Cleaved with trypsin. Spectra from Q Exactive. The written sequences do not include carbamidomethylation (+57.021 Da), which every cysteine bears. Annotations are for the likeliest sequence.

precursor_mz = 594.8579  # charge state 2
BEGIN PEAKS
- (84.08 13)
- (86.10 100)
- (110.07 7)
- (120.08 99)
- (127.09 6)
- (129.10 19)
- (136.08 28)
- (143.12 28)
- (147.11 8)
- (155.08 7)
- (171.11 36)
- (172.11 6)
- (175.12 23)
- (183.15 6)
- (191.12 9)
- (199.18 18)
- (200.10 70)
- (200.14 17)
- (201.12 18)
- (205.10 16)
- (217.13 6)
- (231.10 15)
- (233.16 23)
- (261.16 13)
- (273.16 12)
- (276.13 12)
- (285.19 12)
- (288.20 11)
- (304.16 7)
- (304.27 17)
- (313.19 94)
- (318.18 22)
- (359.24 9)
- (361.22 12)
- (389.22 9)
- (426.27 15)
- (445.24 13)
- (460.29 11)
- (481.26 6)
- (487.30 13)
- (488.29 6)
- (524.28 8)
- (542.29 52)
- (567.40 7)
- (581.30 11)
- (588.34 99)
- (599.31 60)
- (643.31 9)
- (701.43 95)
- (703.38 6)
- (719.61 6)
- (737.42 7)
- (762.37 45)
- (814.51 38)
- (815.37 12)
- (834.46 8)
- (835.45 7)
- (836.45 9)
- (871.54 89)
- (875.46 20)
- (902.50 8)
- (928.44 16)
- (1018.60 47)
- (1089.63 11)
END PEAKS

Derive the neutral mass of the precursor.
Evaluating 2 × (m/z − 1.00728) gives 1187.701 Da.

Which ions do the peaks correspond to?
175.12 → y1
288.20 → y2
359.24 → y3
487.30 → y4
588.34 → y5
701.43 → y6
814.51 → y7
871.54 → y8
1018.60 → y9
1089.63 → y10
171.11 → b2
318.18 → b3
488.29 → b5
143.12 → a2
460.29 → a5
172.11 → int. QA-CO
200.10 → int. QA
205.10 → int. FG
276.13 → int. AFG
313.19 → int. QAL
389.22 → int. AFGL
86.10 → Imm-L/I
120.08 → Imm-F

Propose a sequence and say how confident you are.
VAFGLITQALR [firm]

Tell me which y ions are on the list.
y1, y2, y3, y4, y5, y6, y7, y8, y9 and y10.

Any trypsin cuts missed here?
None present.